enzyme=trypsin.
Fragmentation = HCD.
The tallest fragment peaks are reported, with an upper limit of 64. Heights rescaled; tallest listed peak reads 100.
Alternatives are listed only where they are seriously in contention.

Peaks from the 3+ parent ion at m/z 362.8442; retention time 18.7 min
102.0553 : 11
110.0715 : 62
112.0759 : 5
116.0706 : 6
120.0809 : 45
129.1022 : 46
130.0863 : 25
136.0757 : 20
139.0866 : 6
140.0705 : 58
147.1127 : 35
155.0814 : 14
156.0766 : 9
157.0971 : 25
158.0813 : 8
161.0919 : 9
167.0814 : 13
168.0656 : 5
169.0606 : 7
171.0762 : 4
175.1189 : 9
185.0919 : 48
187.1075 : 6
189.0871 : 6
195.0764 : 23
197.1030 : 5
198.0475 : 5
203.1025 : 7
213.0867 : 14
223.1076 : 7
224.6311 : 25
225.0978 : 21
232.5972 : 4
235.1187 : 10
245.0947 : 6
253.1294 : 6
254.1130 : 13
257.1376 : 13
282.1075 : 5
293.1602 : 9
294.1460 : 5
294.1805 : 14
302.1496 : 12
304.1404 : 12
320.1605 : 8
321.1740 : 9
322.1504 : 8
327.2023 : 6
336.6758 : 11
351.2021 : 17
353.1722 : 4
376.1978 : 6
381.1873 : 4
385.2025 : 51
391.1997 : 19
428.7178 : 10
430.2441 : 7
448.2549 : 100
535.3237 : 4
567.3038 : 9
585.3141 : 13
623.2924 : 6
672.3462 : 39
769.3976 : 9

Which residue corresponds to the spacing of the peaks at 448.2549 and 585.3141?
Gap of 137.0592 observed, consistent with residue mass 137.0589 for histidine (H).

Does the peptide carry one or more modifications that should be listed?
Negative.

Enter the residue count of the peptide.
Residues: 10.

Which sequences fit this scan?
ETSPSHPGFK
P(correct): 0.99

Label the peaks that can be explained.
y4 at 448.2549 | imm H at 110.0715 | y7 2+ at 385.2025 | int SP at 185.0919 | y1-H2O at 129.1022 | imm F at 120.0809 | y6 at 672.3462 | y1 at 147.1127 | y4 2+ at 224.6311 | y1-NH3 at 130.0863 | int SP-CO at 157.0971 | int SH at 225.0978 | y3 at 351.2021 | int PG at 155.0814 | y2 at 294.1805 | b2-H2O at 213.0867 | y7 3+ at 257.1376 | int SP-H2O at 167.0814 | y5 at 585.3141 | int PGF at 302.1496 | int PSH-H2O at 304.1404 | y6 2+ at 336.6758 | a1 at 102.0553 | y8 2+ at 428.7178 | int HP at 235.1187 | int TS-CO at 161.0919 | y7 at 769.3976 | y5 2+ at 293.1602 | int PSH at 322.1504 | y4-H2O at 430.2441 | a2 at 203.1025 | int PSHPGF at 623.2924 | y7-H2O 2+ at 376.1978 | int TS at 189.0871 | int SH-CO at 197.1030 | int TS-H2O at 171.0762